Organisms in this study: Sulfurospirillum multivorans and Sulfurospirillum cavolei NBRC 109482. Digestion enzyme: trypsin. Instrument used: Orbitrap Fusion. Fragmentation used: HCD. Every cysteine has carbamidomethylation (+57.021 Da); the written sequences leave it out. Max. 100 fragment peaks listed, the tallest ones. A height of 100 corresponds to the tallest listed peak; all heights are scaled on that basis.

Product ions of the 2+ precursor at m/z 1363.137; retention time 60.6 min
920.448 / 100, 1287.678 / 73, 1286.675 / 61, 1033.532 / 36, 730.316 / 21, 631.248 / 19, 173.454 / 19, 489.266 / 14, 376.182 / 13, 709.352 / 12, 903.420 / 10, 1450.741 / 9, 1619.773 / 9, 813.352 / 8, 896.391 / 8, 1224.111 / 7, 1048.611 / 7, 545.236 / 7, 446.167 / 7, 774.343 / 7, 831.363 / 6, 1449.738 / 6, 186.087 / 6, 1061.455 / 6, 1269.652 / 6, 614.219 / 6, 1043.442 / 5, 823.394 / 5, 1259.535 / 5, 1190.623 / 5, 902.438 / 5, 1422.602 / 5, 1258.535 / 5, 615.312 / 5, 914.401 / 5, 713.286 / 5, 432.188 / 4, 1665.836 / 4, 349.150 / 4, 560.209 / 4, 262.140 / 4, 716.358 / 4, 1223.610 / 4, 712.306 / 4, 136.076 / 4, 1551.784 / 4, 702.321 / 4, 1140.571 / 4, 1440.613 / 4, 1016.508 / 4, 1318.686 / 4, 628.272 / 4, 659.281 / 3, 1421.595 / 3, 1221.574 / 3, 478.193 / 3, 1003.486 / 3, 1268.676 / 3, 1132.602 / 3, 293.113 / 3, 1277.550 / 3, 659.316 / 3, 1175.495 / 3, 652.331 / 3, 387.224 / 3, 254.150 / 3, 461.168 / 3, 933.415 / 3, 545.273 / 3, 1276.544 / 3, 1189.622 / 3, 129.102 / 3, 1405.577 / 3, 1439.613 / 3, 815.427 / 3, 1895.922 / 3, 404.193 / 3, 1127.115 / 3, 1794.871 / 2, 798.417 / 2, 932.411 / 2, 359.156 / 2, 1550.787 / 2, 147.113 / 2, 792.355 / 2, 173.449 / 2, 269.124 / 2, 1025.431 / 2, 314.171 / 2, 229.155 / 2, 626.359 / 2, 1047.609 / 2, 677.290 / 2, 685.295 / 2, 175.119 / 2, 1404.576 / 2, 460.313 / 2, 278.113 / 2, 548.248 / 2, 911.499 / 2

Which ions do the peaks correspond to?
y1-H2O (129.102) | Y immonium (136.076) | y1 (147.113) | b2 (186.087) | PGV internal (254.150) | y2 (262.140) | PNG internal (269.124) | NY internal (278.113) | YE internal (293.113) | b3 (349.150) | y3-NH3 (359.156) | y3 (376.182) | PNGY internal (432.188) | YEH[+15.9949] internal (446.167) | b4-NH3 (461.168) | b4 (478.193) | y4 (489.266) | YEH[+15.9949]V internal (545.236) | PNGYL internal (545.273) | NYEH[+15.9949] internal (560.209) | b5-NH3 (614.219) | b5 (631.248) | y5 (652.331) | PNGYLN internal (659.316) | a6 (702.321) | y6 (709.352) | b6-H2O (712.306) | b6-NH3 (713.286) | b6 (730.316) | b7-H2O (813.352) | y7 (823.394) | b7 (831.363) | y8-H2O (902.438) | b16^2+ (903.420) | b8-H2O (914.401) | y8 (920.448) | b8 (932.411) | b8 13C (933.415) | y9-NH3 (1016.508) | y9 (1033.532) | b9-H2O (1043.442) | b9 (1061.455) | y10 (1132.602) | b10 (1175.495) | y11 (1189.622) | b11-H2O (1258.535) | b11-H2O 13C (1259.535) | y12-NH3 (1269.652) | b11 (1276.544) | b11 13C (1277.550) | y12 (1286.675) | y12 13C (1287.678) | b12-H2O (1421.595) | b12-H2O 13C (1422.602) | b12 (1439.613) | b12 13C (1440.613) | y13 (1449.738) | y13 13C (1450.741) | y14 (1550.787) | y14 13C (1551.784)

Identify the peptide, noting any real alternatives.
ANYEH[+15.9949]VTTENTYPGVLPNGYLNDK [fairly confident]

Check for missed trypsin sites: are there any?
No.